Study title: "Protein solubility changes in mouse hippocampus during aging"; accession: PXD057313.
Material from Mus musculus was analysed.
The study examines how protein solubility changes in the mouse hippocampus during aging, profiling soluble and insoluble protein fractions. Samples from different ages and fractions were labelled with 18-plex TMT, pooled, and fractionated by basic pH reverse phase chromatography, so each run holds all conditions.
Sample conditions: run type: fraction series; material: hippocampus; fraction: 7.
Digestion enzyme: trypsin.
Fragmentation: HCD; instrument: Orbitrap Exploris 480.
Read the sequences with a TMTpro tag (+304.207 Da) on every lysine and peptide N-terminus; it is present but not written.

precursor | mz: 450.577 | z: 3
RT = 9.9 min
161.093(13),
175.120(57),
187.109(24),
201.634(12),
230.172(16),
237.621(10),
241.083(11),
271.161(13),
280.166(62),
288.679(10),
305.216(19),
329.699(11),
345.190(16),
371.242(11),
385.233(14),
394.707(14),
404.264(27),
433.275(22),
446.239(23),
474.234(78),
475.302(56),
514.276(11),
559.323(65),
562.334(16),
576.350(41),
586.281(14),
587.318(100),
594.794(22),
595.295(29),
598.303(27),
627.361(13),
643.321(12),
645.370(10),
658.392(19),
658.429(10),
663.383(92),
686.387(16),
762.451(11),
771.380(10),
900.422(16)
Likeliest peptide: QEQEEARR [confident]
Theoretical neutral mass: 1348.7020 Da | Share of listed intensity explained: 18% | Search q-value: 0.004
Fragment ions: 175.120 = y1 | 201.634 = y3^2+ | 305.216 = intact tag | 385.233 = y3-NH3 | 394.707 = y6^2+ | 433.275 = b1 | 514.276 = y4-NH3 | 643.321 = y5-NH3 | 771.380 = y6-NH3 | 900.422 = y7-NH3